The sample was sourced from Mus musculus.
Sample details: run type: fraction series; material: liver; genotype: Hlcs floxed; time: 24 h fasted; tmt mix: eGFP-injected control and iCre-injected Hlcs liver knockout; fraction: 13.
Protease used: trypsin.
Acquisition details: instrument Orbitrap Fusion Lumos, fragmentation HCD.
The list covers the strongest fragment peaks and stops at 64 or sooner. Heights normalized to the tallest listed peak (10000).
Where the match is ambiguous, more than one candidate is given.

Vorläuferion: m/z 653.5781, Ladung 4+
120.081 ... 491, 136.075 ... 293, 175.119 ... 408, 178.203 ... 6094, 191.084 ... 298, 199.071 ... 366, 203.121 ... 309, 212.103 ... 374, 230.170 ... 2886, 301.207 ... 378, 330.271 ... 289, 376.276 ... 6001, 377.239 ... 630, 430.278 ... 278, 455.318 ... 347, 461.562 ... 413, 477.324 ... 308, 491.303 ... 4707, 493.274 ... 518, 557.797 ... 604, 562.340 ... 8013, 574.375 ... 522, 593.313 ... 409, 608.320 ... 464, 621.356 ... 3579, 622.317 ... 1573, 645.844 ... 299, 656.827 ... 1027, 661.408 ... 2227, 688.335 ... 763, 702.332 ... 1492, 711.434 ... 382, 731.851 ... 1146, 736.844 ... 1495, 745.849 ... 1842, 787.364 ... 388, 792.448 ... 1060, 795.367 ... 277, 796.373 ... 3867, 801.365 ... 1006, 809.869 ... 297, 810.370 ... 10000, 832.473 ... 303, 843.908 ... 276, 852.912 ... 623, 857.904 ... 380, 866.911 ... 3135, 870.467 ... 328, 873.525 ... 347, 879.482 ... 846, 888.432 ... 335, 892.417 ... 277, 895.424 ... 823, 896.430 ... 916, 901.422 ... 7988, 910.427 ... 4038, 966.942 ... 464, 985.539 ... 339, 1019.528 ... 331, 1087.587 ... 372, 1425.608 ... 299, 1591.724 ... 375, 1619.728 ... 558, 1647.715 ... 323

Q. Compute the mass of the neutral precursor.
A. 2610.283 Da, which is the difference m/z − 1.00728 multiplied by 4.

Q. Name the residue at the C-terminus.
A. Lysine, symbol K.

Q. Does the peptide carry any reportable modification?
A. Yes, the following: a TMT 6/10/11-plex tag on the N-terminus, carbamidomethylation on C9 and a TMT 6/10/11-plex tag on K18.

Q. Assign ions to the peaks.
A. y(1) +K(tmt) at 376.276 | y(2) +D at 491.303 | y(3) +A at 562.340 | y(4) +V at 661.408 | y(5) +M at 792.448 | y(6) +S at 879.482 | b(1) +(tmt)-F at 377.239 | b(6) at 985.539 | b(6)++ at 493.274 | b(7)++ +E at 557.797 | b(8)++ +E at 622.317 | b(9)++ +C(cam) at 702.332 | b(10)++ +S at 745.849 | b(11) +E at 1619.728 | b(11)++ at 810.370 | b(12)++ +L at 866.911 | b(13)++ +S at 910.427 | b(10)-H2O++ at 736.844 | b(11)-H2O++ at 801.365 | b(12)-H2O++ at 857.904 | b(13)-H2O++ at 901.422 | b(14)-H2O++ at 966.942 | imm. F at 120.081 | intact tag at 230.170

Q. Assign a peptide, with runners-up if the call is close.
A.
1. (tmt)-FHTVRDEEC(cam)SELSMVADK(tmt) 99%

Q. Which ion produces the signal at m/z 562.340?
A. The peak at m/z 562.340 belongs to y(3), i.e. the last 3 residues (ADK), charge 1+.

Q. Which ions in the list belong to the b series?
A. b1, b6, b7, b8, b9, b10, b11, b12 and b13.

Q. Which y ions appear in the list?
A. y1, y2, y3, y4, y5 and y6.